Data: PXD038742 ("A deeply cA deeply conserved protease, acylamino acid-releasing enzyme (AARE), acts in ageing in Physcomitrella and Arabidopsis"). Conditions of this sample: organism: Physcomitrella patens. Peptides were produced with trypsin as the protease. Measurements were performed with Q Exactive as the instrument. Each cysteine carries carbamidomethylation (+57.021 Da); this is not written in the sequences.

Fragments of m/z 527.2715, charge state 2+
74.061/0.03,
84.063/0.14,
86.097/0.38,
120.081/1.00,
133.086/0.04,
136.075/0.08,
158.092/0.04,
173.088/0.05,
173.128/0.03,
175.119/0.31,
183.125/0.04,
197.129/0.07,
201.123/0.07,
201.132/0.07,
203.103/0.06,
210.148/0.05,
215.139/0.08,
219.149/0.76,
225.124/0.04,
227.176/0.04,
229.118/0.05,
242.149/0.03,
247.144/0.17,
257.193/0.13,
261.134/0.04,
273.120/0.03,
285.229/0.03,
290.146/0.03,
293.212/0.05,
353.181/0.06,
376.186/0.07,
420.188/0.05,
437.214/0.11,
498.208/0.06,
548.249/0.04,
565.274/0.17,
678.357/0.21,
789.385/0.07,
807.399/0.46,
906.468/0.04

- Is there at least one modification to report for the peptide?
  No, nothing to report.

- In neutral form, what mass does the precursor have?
  M = (m/z − 1.00728) × 2 = 1052.528 Da.

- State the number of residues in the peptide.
  Residue count: 8.

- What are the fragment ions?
  175.12 y(1)+; 290.15 y(2)+; 437.21 y(3)+; 565.27 y(4)+; 678.36 y(5)+; 807.40 y(6)+; 906.47 y(7)+; 247.14 b(2)+; 376.19 b(3)+; 158.09 y(1)-NH3+; 273.12 y(2)-NH3+; 420.19 y(3)-NH3+; 548.25 y(4)-NH3+; 789.39 y(6)-H2O+; 219.15 a(2)+; 201.12 int VE-CO; 229.12 int VE; 242.15 int IQ; 86.10 immonium L/I; 120.08 immonium F

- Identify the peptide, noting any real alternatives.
  FVEIQFDR
Probability: 99%